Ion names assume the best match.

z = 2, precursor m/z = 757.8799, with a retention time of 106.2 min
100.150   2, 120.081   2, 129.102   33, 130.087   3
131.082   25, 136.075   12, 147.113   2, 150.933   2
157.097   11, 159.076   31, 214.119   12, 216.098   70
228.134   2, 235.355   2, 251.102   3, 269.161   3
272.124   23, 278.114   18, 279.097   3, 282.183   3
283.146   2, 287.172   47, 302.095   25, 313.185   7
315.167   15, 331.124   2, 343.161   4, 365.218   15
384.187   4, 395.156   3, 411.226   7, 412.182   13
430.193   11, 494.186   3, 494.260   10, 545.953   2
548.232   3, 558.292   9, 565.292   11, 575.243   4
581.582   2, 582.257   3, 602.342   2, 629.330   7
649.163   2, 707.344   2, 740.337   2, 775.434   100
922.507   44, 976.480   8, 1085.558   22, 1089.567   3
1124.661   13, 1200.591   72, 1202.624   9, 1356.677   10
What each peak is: y1 147.113, y3 365.218, y4 494.260, y5 565.292, y7 775.434, y8 922.507, y9 1085.558, y10 1200.591, y12 1356.677, b2 159.076, b3 216.098, b4 315.167, b5 430.193, y1-H2O 129.102, y1-NH3 130.087, b5-H2O 412.182, b6-H2O 575.243, a2 131.082, a4 287.172, internal GV 157.097, internal AGV 228.134, internal DY-CO 251.102, internal GVD 272.124, internal DY 279.097, internal PLA 282.183, internal AGVD 343.161, internal PLAE 411.226, internal PLAEF 558.292, internal PLAEFA 629.330, immonium F 120.081, immonium Y 136.075
Proposed peptide: SAGVDYFPLAEFAK (confidence 99%)
Modified residues: none
Calculated monoisotopic mass: 1513.7453 Da
Bond coverage: 10 of 13
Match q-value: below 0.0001
Protein match: Phosphoglycerate dehydrogenase (BSQ49_04515, A0A3S6QNG4)
Position in protein: 64-77

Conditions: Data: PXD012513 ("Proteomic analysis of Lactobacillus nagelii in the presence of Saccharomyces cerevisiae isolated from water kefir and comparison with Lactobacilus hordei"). The sample: organism: Liquorilactobacillus hordei; strain: TMW 1.1822; material: whole culture cells; treatment: none (single culture); time: 10 hour; medium: water kefir medium. The peptides come from proteins digested with trypsin. The fragmentation method was HCD, and the measurements were made on Q Exactive HF.